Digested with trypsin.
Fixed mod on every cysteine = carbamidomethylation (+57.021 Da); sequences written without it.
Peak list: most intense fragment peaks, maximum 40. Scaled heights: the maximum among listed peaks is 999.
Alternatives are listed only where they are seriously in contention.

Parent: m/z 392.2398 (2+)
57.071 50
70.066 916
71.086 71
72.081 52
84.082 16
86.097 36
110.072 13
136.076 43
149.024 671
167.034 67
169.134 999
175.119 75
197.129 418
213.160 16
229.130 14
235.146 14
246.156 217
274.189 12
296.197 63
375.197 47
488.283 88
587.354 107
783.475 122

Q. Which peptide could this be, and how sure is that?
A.
  PVVIEAR [99%]

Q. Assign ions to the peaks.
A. 175.119 (y1); 246.156 (y2); 375.197 (y3); 488.283 (y4); 587.354 (y5); 197.129 (b2); 296.197 (b3); 229.130 (y2-NH3); 169.134 (a2); 783.475 (precursor); 213.160 (int(VI)); 70.066 (imm(P)); 72.081 (imm(V)); 86.097 (imm(L/I))

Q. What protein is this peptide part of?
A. Putative inner membrane protein (BCM300_00189, A0A238GTH9, Helicobacter pylori), residues 269 to 275 (not unique: other genes encoding it, 21).

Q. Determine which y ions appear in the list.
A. y1, y2, y3, y4 and y5.